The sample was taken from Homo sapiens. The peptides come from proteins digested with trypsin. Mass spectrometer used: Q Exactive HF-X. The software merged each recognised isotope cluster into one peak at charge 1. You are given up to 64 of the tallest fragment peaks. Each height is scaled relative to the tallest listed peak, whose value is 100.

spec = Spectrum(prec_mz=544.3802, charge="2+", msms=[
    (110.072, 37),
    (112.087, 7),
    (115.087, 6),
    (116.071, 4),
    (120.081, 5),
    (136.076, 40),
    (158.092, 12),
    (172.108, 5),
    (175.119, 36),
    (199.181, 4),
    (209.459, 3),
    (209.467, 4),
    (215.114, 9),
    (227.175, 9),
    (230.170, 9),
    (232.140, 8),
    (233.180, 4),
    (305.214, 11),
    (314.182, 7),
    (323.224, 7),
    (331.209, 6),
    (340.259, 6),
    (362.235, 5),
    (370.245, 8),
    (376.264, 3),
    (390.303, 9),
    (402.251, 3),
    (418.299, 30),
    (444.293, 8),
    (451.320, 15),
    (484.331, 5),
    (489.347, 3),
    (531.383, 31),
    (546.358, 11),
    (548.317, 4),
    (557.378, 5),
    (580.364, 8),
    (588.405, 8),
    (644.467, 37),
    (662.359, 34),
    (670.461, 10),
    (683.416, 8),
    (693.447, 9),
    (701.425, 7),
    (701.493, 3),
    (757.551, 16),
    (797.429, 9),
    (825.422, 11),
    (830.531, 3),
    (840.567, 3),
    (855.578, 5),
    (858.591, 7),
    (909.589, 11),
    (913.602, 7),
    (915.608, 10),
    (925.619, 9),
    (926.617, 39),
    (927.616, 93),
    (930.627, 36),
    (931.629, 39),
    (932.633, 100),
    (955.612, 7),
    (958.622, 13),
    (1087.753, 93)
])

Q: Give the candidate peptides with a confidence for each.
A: [TMTpro]-LLILVGR (almost certain)

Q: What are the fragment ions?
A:
y1+ 175.119
y2+ 232.140
y3+ 331.209
y4+ 444.293
y5+ 557.378
y6+ 670.461
b1+ 418.299
b2+ 531.383
b3+ 644.467
b4+ 757.551
y1-NH3+ 158.092
y2-NH3+ 215.114
y3-NH3+ 314.182
a1+ 390.303
precursor+ 1087.753
LIL internal 340.259
immonium R-NH3 112.087
tag ion 305.214

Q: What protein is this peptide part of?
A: C->U-editing enzyme APOBEC-2 (APOBEC2, Q9Y235), residues 147 to 153.

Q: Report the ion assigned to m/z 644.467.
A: The identity of the m/z 644.467 peak is b3+: the first 3 residues (LLI), charge 1+.

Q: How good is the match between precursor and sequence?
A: The m/z calculates to 544.3798, so the error is +0.8 ppm.

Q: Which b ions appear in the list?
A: b1, b2, b3 and b4.